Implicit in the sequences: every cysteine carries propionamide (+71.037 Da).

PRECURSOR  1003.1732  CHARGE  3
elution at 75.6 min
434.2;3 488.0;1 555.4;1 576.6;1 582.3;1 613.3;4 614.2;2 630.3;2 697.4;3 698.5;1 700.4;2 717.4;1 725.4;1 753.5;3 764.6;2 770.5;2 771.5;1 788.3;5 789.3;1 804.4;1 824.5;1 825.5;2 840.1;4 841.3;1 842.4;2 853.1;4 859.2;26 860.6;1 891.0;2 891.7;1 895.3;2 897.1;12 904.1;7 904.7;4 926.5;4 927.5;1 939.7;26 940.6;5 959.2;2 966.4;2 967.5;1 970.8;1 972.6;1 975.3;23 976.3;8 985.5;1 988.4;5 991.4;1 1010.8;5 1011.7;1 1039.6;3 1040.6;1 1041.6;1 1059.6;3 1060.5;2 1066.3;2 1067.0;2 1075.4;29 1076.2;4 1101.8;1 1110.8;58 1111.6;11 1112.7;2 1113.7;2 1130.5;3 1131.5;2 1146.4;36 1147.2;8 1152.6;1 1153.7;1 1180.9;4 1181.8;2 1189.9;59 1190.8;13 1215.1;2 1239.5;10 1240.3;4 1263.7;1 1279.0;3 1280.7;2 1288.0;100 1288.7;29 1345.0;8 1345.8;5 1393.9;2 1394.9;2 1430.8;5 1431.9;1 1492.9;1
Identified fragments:
y6	697.4
y8 +TQ	926.5
y9 +L	1039.6
y11 +QI	1280.7
y12 +I	1393.9
y15++ +ADV	840.1
y16++ +Q	904.1
y17++ +A	939.7
y18++ +A	975.3
y19++ +A	1010.8
y20++ +E	1075.4
y21++ +A	1110.8
y22++ +A	1146.4
y23++ +S	1189.9
y24++ +V	1239.5
y25++ +P	1288.0
y26++ +N	1345.0
y26+++	897.1
b4	434.2
b6 +PV	630.3
b8 +SA	788.3
b10 +AE	988.4
b11 +A	1059.6
b12 +A	1130.5
b6-NH3	613.3
y25+++ or b9	859.2
b6-NH3 M+1	614.2
y6 M+1	698.5
b8 M+1	789.3
y8 M+1	927.5
y9 M+1	1040.6
b11 M+1	1060.5
b12 M+1	1131.5
y12 M+1	1394.9
Assignment: DGFNPVSAAEAAAQADVIQILTQDHVQAK - 99%
Mods: none
Mass error: -2.3 ppm
Matched intensity: 73%
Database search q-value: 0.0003
Precursor neutral mass: 3006.498 Da

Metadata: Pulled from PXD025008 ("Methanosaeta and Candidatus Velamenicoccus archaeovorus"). Protein cleavage by trypsin. Recorded with CID fragmentation (instrument: LTQ Orbitrap Velos). Expect fragment mass errors of up to 0.5 m/z.